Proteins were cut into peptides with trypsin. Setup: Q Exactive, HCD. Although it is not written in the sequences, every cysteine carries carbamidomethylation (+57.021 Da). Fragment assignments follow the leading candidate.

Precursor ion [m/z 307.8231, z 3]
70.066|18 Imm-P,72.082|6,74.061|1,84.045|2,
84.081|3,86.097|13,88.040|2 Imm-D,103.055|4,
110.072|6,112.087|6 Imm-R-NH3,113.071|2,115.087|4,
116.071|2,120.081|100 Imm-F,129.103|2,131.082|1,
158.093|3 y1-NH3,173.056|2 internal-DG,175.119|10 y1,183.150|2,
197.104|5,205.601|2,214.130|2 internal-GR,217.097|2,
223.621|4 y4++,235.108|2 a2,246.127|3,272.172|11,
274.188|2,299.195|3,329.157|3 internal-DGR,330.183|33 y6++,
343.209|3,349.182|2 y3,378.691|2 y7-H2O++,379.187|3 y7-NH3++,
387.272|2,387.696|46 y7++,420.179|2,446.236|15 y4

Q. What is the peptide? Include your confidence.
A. FDGRPSSR (very high)